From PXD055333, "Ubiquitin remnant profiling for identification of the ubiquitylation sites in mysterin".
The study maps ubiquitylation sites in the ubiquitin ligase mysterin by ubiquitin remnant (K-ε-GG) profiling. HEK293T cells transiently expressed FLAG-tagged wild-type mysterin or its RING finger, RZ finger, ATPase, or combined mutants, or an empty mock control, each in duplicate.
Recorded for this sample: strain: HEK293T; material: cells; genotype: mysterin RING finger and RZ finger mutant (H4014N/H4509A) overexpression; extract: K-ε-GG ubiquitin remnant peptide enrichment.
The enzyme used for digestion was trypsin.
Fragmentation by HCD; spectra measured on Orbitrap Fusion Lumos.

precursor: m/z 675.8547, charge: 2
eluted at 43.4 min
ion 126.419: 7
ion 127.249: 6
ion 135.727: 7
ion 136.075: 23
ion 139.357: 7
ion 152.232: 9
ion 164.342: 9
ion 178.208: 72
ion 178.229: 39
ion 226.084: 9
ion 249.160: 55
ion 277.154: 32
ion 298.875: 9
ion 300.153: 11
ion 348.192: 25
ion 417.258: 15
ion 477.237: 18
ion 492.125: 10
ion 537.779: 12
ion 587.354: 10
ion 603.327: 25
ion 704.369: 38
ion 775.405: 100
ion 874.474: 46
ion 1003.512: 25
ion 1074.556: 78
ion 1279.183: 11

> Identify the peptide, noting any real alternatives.
YLAEVATGEK(+114.04)R (99%)

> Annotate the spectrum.
417.26 -> y2+; 603.33 -> y4+; 704.37 -> y5+; 775.41 -> y6+; 874.47 -> y7+; 1003.51 -> y8+; 1074.56 -> y9+; 537.78 -> y9++; 277.15 -> b2+; 348.19 -> b3+; 477.24 -> b4+; 249.16 -> a2+; 300.15 -> internal-AEV; 136.08 -> imm Y

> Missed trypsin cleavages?
None were missed.

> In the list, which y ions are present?
y2, y4, y5, y6, y7, y8 and y9.

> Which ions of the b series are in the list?
b2, b3 and b4.

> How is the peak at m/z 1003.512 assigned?
The peak at m/z 1003.512 is the ion y8+, which here means the last 8 residues (EVATGEKR), charge 1+.